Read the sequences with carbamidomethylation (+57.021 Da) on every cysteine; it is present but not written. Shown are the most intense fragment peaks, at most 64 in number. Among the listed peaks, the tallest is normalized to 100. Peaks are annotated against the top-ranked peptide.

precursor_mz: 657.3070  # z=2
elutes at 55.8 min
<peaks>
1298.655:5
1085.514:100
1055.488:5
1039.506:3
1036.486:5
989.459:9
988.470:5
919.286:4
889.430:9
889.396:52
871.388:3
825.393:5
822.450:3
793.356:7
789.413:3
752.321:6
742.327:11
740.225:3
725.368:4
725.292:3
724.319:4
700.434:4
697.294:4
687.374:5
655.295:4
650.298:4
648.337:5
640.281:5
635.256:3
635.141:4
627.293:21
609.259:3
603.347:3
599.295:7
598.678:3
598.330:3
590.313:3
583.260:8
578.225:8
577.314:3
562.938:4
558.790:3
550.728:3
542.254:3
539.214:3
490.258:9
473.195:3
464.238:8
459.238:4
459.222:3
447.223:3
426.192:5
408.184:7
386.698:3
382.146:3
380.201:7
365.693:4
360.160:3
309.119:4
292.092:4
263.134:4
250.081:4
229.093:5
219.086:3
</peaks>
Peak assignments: 229.093 (b2) | 309.119 (b3-NH3) | 408.184 (b4-NH3) | 459.222 (PVFD internal) | 464.238 (y4) | 627.293 (y5) | 724.319 (y6-H2O) | 725.292 (y6-NH3) | 742.327 (y6) | 871.388 (y7-H2O) | 889.396 (y7) | 988.470 (y8) | 1085.514 (y9)
Rank 1: NNPVFDYTSEK - 0.99
Modified residues: none | Explained intensity: 50% | From protein: Glucan 1,3-beta-glucosidase 1 (exg1, Q9URU6) | Residues: 28-38 | Taxon: Schizosaccharomyces pombe | Observed mass: 1312.599 Da

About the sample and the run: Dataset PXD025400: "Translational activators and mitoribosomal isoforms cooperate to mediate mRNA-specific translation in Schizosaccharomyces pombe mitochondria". The biological source of the sample is Schizosaccharomyces pombe 927. Sample conditions: material: mitochondria; extract: anti-cMyc immunoprecipitate. The digesting enzyme was trypsin. Acquired on timsTOF Pro.